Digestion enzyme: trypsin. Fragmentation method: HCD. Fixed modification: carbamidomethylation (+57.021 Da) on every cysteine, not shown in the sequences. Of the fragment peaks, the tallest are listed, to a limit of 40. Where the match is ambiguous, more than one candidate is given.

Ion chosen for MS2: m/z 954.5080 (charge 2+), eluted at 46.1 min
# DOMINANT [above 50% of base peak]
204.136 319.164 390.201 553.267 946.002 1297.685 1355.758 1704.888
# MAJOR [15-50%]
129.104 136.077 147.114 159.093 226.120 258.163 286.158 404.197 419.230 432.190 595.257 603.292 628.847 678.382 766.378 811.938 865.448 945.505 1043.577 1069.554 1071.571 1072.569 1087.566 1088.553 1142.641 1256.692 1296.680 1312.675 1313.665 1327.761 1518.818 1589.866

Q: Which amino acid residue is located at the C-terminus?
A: Lysine [K].

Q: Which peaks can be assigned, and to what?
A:
147.114: y1
204.136: y2
319.164: y3
390.201: y4
553.267: y5
766.378: y7
865.448: y8
811.938: y15^2
286.158: b2
1043.577: b9
1142.641: b10
1256.692: b11
628.847: b11^2
1355.758: b12
678.382: b12^2
1518.818: b13
1589.866: b14
1704.888: b15
129.104: y1-H2O
258.163: a2
1327.761: a12
945.505: p-H2O^2
946.002: p-NH3^2
136.077: Imm-Y
159.093: Imm-W

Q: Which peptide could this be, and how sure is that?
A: WVSSSLRQVVNVYADGK
Conf.: 99%

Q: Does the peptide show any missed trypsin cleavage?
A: Missed cleavage count: 1; located after R7.